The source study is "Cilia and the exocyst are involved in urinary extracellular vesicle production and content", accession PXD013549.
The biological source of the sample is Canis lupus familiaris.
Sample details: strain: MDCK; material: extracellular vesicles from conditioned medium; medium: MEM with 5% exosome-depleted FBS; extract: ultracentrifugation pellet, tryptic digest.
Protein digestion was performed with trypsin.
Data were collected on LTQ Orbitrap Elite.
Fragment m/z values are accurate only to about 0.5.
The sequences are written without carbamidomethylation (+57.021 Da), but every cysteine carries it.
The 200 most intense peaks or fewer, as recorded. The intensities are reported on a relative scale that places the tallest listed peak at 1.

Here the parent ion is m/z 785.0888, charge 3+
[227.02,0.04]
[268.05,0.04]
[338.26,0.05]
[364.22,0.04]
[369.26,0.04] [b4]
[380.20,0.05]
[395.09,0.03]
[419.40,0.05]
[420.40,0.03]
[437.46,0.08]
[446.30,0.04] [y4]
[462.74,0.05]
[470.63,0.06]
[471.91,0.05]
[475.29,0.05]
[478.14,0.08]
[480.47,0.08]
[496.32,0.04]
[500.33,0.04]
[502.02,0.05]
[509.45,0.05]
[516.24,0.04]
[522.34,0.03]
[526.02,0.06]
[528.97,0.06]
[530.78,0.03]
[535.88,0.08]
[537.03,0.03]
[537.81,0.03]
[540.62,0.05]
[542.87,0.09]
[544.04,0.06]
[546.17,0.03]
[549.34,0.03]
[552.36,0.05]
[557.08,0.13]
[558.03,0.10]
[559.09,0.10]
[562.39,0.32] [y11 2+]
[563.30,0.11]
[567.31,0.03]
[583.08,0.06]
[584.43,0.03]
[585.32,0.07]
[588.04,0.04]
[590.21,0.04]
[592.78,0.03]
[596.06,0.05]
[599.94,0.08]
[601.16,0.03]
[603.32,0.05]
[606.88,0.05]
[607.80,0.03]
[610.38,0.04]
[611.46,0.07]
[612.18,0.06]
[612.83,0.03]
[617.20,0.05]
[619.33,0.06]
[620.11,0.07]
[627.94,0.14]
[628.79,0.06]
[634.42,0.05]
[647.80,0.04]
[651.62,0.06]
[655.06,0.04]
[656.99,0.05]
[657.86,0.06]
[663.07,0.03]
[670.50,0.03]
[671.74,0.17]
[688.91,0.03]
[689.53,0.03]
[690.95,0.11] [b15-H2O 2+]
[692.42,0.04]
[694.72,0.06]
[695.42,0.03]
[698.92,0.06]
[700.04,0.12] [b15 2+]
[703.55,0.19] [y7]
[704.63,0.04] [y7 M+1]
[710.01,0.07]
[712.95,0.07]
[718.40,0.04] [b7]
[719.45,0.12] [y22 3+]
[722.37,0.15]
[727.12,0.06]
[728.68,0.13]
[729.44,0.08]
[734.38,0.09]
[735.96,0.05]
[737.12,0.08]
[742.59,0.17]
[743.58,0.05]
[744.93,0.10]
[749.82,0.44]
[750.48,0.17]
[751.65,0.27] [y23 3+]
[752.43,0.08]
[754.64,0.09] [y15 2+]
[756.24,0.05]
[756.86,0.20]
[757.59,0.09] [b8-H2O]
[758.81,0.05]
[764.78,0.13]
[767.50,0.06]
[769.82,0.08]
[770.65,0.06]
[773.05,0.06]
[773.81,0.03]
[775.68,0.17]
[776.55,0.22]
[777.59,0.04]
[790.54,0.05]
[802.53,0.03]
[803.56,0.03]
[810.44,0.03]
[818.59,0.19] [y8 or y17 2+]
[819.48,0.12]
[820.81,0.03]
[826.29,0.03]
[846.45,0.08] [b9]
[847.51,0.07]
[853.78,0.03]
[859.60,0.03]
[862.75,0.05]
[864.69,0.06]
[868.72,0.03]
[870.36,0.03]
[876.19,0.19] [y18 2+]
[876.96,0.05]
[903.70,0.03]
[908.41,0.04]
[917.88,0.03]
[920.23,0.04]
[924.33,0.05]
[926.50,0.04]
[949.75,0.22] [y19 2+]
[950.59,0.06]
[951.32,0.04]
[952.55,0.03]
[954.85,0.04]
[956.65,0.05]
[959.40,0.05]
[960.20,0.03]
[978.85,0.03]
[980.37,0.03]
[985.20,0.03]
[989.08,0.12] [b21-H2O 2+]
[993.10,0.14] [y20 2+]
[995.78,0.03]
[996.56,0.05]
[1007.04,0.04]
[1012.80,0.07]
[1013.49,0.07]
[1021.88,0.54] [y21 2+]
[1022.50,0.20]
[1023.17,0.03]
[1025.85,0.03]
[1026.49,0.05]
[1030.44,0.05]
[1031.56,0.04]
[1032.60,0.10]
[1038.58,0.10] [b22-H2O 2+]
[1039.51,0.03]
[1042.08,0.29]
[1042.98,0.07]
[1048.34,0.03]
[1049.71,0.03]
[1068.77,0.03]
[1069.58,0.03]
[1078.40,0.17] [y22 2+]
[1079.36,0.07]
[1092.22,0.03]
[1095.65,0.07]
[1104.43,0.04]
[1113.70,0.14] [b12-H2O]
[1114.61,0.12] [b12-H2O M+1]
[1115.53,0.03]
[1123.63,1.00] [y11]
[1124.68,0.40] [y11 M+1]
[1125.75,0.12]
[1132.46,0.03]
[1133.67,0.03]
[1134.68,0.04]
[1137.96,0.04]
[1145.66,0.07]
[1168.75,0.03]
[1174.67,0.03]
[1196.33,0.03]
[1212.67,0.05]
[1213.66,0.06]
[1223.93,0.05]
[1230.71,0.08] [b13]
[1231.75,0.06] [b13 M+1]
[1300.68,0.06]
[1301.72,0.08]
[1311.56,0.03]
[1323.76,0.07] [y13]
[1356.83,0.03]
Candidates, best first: {"TPIGSFN[Deamidated]GALATVPAHDLGSSVIK": 0.90}
Precursor mass error: +5.1 ppm
Matched intensity: 33%
Backbone bonds with an ion: 13 of 23
Protein: Acetyl-CoA acetyltransferase 2 (ACAT2, A0A8C0NFX7)
Residues: 16-39
Species: Canis lupus
Neutral mass: 2352.245 Da
Residues whose order the peaks leave open: G8-A9, L10-A11, T12-V13, P14-A15, H16-D17, L18-S20, S21-K24